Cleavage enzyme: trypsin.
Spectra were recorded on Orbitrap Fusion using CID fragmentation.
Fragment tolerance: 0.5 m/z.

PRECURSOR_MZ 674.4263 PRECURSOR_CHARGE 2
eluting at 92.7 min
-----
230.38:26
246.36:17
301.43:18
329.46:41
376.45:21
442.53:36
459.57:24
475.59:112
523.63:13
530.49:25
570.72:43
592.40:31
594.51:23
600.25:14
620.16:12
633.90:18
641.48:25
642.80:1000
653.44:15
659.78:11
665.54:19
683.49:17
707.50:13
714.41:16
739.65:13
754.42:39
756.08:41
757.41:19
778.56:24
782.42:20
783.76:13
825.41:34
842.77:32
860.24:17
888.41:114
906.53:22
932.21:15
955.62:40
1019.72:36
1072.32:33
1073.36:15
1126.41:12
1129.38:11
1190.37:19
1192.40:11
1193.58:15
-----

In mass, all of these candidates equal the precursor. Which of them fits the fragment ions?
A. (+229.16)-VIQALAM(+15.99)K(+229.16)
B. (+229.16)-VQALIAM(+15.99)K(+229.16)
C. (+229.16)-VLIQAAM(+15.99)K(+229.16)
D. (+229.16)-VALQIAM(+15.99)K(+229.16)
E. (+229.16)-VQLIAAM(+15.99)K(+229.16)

Selected: A, (+229.16)-VIQALAM(+15.99)K(+229.16). Count of matched b and y ions: 13 for A, 9 for B, 11 for C, 9 for D and 11 for E.

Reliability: near certain, 99%
Fragment annotation: b_1 = 329.46, y_1 = 376.45, b_2 = 442.53, b_3 = 570.72, y_3 = 594.51, b_4 = 641.48, b_5 = 754.42, y_5 = 778.56, b_6 = 825.41, y_6 = 906.53, b_7-NH3 = 955.62, y_7 = 1019.72